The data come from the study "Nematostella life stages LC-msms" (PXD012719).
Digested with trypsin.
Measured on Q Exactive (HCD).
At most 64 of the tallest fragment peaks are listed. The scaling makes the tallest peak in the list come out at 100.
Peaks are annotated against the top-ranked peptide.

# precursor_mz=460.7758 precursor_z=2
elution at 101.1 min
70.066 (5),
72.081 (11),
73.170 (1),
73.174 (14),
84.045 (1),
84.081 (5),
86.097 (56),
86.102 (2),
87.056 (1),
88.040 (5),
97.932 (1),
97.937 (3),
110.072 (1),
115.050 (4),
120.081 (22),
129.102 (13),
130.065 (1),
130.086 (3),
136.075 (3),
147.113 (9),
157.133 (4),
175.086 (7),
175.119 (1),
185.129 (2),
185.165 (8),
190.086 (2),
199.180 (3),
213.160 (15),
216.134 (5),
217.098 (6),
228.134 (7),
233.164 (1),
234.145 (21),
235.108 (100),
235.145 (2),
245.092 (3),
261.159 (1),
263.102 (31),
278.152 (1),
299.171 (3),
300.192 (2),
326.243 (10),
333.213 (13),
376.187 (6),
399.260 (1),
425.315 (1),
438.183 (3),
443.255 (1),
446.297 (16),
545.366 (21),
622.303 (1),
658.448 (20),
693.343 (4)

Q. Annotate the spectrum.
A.
147.113 → y1 +K
234.145 → y2 +S
333.213 → y3 +V
446.297 → y4 +L
545.366 → y5 +V
658.448 → y6 +L
263.102 → b2 +DF
376.187 → b3 +L
129.102 → y1-H2O
130.086 → y1-NH3
216.134 → y2-H2O
245.092 → b2-H2O
88.040 → a1
235.108 → a2
185.165 → int(LV-CO)
213.160 → int(LV)
233.164 → int(FL-CO)
261.159 → int(FL)
300.192 → int(LVS)
326.243 → int(LVL)
399.260 → int(VLVS)
425.315 → int(LVLV)
72.081 → imm. V
84.081 → imm. K-NH3
86.097 → imm. L/I
120.081 → imm. F

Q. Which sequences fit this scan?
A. DFLVLVSK 99%

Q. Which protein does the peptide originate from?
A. Adenylyl cyclase-associated protein (NEMVEDRAFT_v1g161560, A7RQH5), residues 82 to 89.